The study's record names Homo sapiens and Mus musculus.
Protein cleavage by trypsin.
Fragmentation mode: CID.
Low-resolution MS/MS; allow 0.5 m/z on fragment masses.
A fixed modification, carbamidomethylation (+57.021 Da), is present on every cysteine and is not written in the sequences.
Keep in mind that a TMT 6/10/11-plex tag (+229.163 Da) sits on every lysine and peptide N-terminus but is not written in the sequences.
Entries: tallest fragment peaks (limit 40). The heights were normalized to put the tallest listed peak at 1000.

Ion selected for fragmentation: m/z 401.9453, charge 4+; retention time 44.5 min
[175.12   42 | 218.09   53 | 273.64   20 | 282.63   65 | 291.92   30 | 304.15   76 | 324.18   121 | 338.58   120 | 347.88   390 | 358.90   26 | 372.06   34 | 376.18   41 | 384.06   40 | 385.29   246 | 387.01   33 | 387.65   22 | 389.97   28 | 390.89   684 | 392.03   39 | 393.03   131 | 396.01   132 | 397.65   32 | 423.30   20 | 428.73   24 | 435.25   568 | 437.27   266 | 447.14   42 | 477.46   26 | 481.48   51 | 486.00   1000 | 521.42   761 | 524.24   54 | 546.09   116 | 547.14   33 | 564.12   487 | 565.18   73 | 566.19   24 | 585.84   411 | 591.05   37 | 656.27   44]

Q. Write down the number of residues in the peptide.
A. The peptide is 11 residues long.

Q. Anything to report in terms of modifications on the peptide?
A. The answer is no.

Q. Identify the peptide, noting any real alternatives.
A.
- YDHLDPAEMER 99%

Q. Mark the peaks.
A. 486.00 -> b6++; 521.42 -> b7++; 435.25 -> y3; 564.12 -> y4; 585.84 -> b8++; 437.27 -> b5++; 393.03 -> b1; 546.09 -> y4-H2O; 304.15 -> y2; 565.18 -> y4 isotope; 175.12 -> y1; 547.14 -> y4-H2O isotope

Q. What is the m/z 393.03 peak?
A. The ion observed at m/z 393.03 is b1. It represents the first residue (Y), charge 1+.